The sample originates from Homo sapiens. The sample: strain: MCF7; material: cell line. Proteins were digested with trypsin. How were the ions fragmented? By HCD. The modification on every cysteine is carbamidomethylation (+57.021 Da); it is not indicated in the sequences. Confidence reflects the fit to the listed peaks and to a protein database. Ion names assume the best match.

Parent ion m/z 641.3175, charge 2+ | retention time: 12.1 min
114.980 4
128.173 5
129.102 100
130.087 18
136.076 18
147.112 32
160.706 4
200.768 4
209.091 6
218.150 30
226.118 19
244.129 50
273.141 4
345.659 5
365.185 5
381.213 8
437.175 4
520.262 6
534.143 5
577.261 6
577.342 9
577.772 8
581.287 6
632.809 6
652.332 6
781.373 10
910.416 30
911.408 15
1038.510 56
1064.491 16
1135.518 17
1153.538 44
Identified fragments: y1-H2O = 129.102 | y9 = 1038.510 | b2 = 244.129 | y10 = 1153.538 | y1 = 147.112 | y8 = 910.416 | y2 = 218.150 | b2-H2O = 226.118 | imm Y = 136.076 | y1-NH3 = 130.087 | b10 = 1135.518 | b9 = 1064.491 | y7 = 781.373 | y3 = 381.213 | prec-NH3++ = 632.809 | y6 = 652.332
Plausible peptides:
  KN[Deamidated]KEEAAEYAK: 99%
Modifications: deamidation on N2; Theoretical neutral mass: 1280.6248 Da; Precursor mass error: -3.4 ppm; Explained intensity: 83%; Protein's organism: Homo sapiens; Order not fixed by the main ion series: A6-E8